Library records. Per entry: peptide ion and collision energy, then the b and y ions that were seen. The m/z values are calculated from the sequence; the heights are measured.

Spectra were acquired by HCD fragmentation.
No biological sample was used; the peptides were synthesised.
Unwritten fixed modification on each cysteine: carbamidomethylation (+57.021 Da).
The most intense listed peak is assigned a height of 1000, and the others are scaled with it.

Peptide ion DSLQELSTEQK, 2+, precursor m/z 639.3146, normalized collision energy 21
1131.52 = 60 b10
1075.56 = 70 y9
1003.46 = 50 b9
962.48 = 670 y8
874.42 = 30 b8
834.42 = 1000 y7
773.37 = 140 b7
705.38 = 700 y6
686.34 = 370 b6
592.29 = 950 y5
581.80 = 60 y10++
573.25 = 420 b5
538.29 = 680 y9++
505.26 = 390 y4
481.74 = 350 y8++
444.21 = 360 b4
404.21 = 150 y3
316.15 = 260 b3
275.17 = 150 y2
203.07 = 150 b2
147.11 = 160 y1

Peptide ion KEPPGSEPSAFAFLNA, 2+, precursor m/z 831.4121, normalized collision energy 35
1458.73 = 62 b14
1404.68 = 73 y14
1345.64 = 323 b13
1198.57 = 1000 b12
1127.54 = 375 b11
980.47 = 729 b10
822.40 = 42 b8
729.87 = 104 b14++
725.35 = 448 b7
673.32 = 156 b13++
599.79 = 656 b12++
596.30 = 115 b6
564.27 = 386 b11++
509.27 = 52 b5
490.74 = 250 b10++
464.25 = 42 y4
355.20 = 94 b3
317.18 = 229 y3
258.14 = 177 b2
204.10 = 906 y2

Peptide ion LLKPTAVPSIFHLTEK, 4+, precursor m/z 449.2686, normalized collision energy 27
1071.58 = 30 y9
974.53 = 80 y8
887.50 = 60 y7
774.41 = 120 y6
723.48 = 60 b7
720.40 = 40 y13++
627.35 = 80 y5
624.41 = 490 b6
585.83 = 10 y10++
553.37 = 10 b5
536.30 = 1000 y9++
523.30 = 60 y14+++
490.29 = 60 y4
487.77 = 130 y8++
480.60 = 30 y13+++
444.25 = 40 y7++
387.71 = 30 y6++
377.20 = 60 y3
357.87 = 430 y9+++
314.18 = 10 y5++
312.71 = 30 b6++
276.16 = 20 y2
227.18 = 40 b2
147.11 = 50 y1

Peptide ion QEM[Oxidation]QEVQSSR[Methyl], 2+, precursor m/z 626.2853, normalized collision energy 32
994.46 = 240 y8
847.43 = 750 y7
719.37 = 690 y6
590.33 = 980 y5
491.26 = 1000 y4
405.14 = 430 b3
363.20 = 730 y3
276.17 = 160 y2
258.11 = 310 b2
189.13 = 140 y1

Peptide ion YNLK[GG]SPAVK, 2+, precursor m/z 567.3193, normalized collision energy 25
987.53 = 320 b8
970.57 = 220 y8
888.46 = 110 b7
856.53 = 1000 y7
743.44 = 980 y6
720.37 = 150 b5
633.34 = 320 b4
501.30 = 920 y5
485.79 = 440 y8++
428.77 = 690 y7++
414.27 = 320 y4
391.20 = 240 b3
317.22 = 40 y3
278.11 = 970 b2
246.18 = 120 y2
147.11 = 390 y1

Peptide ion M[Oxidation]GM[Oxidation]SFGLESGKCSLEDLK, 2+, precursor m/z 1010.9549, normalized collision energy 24
1761.71 = 290 b16
1669.81 = 80 y15
1582.78 = 120 y14
1435.71 = 350 y13
1378.69 = 90 y12
1265.60 = 330 y11
1136.56 = 430 y10
1049.53 = 250 y9
937.90 = 270 b17++
908.93 = 130 y16++
885.35 = 170 b8
881.36 = 470 b16++
864.41 = 170 y7
835.41 = 60 y15++
756.31 = 100 b7
704.38 = 120 y6
586.20 = 100 b5
504.27 = 130 y4
375.22 = 270 y3
352.10 = 160 b3
260.20 = 1000 y2
147.11 = 110 y1